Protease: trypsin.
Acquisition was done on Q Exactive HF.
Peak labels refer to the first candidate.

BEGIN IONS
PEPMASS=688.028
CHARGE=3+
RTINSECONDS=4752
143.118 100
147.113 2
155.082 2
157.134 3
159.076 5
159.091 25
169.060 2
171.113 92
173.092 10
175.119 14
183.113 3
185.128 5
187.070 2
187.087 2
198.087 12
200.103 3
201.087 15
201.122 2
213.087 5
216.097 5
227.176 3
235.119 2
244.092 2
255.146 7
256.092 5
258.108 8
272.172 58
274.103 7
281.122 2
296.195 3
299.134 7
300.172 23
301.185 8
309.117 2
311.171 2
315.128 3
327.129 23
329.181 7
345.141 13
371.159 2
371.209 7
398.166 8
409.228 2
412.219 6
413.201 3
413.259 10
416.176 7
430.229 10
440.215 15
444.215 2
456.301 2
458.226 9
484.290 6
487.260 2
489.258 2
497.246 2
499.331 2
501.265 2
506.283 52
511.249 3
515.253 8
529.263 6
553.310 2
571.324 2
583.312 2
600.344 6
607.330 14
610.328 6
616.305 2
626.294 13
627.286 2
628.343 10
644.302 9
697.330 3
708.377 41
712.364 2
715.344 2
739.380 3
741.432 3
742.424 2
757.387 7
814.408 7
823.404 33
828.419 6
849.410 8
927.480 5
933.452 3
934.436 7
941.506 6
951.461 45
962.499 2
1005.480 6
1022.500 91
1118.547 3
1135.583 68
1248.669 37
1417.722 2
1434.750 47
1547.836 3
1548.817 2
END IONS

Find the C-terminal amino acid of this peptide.
Residue: arginine (R).

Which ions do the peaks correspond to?
175.12 y1 +R, 272.17 y2 +P, 409.23 y3 +H, 506.28 y4 +P, 607.33 y5 +T, 708.38 y6 +T, 823.40 y7 +D, 951.46 y8 +Q, 1022.50 y9 +A, 1135.58 y10 +L, 1248.67 y11 +L, 1434.75 y12 +W, 1547.84 y13 +I, 171.11 b2 +VA, 814.41 b8, 255.15 y2-NH3, 489.26 y4-NH3, 933.45 y8-H2O, 934.44 y8-NH3, 1005.48 y9-NH3, 1118.55 y10-NH3, 1417.72 y12-NH3, 143.12 a2, 157.13 int(AI-CO), 159.08 int(SA), 169.06 int(EG-H2O), 173.09 int(AE-CO), 185.13 int(AI), 187.07 int(EG), 198.09 int(GSA-H2O), 200.10 int(AQ), 201.09 int(AE), 216.10 int(GSA), 227.18 int(LL), 235.12 int(PH), 244.09 int(QD), 256.09 int(EGS-H2O), 258.11 int(AEG), 274.10 int(EGS), 300.17 int(IW), 315.13 int(AQD), 327.13 int(QDT-H2O), 329.18 int(GSAI), 345.14 int(QDT), 371.21 int(AIW), 416.18 int(AQDT), 484.29 int(AIWL), 159.09 immonium W

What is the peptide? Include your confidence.
VAEGSAIWLLAQDTTPHPR (almost certain, 99%)

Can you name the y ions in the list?
y1, y2, y3, y4, y5, y6, y7, y8, y9, y10, y11, y12 and y13.